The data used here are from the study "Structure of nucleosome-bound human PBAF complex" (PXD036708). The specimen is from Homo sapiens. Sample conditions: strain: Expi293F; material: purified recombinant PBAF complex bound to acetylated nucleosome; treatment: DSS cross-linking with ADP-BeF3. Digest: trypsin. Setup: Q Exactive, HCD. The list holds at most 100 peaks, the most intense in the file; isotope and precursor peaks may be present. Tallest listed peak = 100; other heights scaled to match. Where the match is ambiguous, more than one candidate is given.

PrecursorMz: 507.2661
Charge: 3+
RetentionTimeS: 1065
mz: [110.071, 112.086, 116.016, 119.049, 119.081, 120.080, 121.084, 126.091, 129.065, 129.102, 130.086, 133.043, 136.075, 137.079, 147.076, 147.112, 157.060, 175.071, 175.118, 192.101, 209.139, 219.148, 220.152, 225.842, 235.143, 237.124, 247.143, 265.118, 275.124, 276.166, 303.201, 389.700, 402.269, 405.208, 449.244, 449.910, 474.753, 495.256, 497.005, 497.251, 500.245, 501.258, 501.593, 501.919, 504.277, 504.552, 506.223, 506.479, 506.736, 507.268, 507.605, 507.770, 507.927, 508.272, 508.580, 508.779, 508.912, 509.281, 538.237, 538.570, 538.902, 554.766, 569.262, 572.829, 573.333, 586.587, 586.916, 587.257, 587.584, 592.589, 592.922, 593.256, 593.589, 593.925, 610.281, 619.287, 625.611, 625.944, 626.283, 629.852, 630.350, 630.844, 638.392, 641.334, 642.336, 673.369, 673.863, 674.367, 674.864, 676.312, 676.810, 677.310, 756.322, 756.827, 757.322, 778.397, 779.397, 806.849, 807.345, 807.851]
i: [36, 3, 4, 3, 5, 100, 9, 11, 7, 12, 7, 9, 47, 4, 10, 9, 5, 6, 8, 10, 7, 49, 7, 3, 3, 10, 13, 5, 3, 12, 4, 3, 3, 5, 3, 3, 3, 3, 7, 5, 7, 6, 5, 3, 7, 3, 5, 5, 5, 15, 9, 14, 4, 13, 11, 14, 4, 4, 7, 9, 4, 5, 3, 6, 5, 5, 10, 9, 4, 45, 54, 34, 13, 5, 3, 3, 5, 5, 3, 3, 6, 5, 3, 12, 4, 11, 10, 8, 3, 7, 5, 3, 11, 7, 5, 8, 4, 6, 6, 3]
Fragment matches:
* 147.112 = y1 +K
* 303.201 = y3 +GV
* 402.269 = y4 +V
* 638.392 = y6 +HV
* 572.829 = y11++
* 629.852 = y12++ +N
* 673.369 = y13++ +S
* 449.244 = y13+++
* 175.071 = b2 +SS
* 129.102 = y1-H2O
* 130.086 = y1-NH3
* 157.060 = b2-H2O
* 147.076 = a2
* 507.268 = precursor+++
* 110.071 = imm H
* 507.605 = precursor+++ isotope
* 573.333 = y11++ isotope
Proposed peptide: SSSNGQAHIHVVGVK
ID confidence: probable, 95%
Other possibilities: none
Chemical formula: C64H106N22O21
Precursor error: -9.1 ppm
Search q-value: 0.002
Source protein: AT-rich interactive domain-containing protein 2 (ARID2, Q68CP9)
Location: 586-600
Organism: Homo sapiens
Specificity: one end was not made by the enzyme
Order taken from the database: G5-I9, H10-V11, G13-V14